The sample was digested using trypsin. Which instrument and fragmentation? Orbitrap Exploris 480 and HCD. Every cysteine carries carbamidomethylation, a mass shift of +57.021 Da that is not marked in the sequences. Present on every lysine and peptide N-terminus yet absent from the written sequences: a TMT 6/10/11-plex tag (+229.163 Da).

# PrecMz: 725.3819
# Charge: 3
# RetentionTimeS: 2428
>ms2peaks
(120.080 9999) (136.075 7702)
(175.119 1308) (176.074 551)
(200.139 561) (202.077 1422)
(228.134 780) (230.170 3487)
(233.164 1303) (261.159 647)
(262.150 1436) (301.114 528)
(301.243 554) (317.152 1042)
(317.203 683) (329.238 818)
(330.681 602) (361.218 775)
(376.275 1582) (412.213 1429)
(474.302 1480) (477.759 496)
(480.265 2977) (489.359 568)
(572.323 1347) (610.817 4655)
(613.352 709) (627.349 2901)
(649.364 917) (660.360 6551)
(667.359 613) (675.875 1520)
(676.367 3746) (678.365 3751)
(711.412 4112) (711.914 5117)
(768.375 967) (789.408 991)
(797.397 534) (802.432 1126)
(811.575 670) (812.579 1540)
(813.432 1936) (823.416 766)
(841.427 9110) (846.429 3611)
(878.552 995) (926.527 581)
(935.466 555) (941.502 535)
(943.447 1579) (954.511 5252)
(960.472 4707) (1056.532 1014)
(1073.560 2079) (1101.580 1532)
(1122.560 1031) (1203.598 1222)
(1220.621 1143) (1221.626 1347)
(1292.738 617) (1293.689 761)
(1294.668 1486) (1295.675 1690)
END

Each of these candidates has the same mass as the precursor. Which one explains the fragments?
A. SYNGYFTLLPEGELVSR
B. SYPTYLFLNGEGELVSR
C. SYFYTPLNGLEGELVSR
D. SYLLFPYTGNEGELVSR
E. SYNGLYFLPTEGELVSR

B = SYPTYLFLNGEGELVSR.

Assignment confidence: confident, 99%
Fragment ions: {"120.08": "imm. F", "841.43": "b5", "136.08": "imm. Y", "660.36": "y6", "954.51": "b6", "960.47": "y9", "610.82": "y11 2+", "678.37": "b4", "846.43": "y8", "230.17": "whole tag", "480.27": "b2", "1073.56": "y10", "813.43": "a5", "943.45": "y9-NH3", "1101.58": "b7", "474.30": "y4", "262.15": "y2", "1221.63": "y11 iso1", "175.12": "y1", "233.16": "LF-CO internal", "1203.60": "y11-NH3", "1220.62": "y11", "1056.53": "y10-NH3", "789.41": "y7", "228.13": "LN internal", "361.22": "y3", "823.42": "b5-H2O", "317.20": "b1", "261.16": "LF internal", "667.36": "y12 2+", "200.14": "LN-CO internal", "301.11": "NGE internal"}